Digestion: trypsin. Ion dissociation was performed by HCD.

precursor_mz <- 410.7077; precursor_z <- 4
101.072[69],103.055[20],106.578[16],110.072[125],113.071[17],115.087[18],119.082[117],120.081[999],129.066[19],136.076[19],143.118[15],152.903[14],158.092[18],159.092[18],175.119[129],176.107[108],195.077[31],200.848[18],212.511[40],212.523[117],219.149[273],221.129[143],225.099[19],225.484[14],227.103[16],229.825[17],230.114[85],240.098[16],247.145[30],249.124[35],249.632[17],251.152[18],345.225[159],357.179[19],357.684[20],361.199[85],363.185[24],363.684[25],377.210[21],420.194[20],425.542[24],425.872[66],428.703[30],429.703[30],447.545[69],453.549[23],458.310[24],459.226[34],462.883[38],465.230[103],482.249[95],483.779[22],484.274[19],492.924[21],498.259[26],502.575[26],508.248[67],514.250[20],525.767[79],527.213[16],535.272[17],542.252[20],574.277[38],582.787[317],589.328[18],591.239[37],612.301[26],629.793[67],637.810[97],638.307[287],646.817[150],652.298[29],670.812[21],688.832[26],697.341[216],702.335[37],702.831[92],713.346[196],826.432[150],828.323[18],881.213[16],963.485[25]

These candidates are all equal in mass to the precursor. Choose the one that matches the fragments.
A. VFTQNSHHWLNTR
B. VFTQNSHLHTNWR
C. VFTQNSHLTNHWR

The answer is C.

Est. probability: 99%
Interpreted peaks: imm F (120.08), y9^2 (582.79), y10-17^2 (638.31), a2 (219.15), y11^2 (697.34), y5 (713.35), y6 (826.43), y10^2 (646.82), int FT-28 (221.13), y1 (175.12), imm H (110.07), y11^3 (465.23), y10-18^2 (637.81), y7^2 (482.25), y2 (361.20), int TQ (230.11), y8^2 (525.77), imm Q (101.07), y9-17^2 (574.28), int FT (249.12), b4-17 (459.23), b2 (247.15), y4 (612.30), y3 (498.26), y11-17^2 (688.83), y7 (963.49), y12^3 (514.25), int SH (225.10), y5^2 (357.18), imm W (159.09), y1-17 (158.09), int HL (251.15), y3^2 (249.63)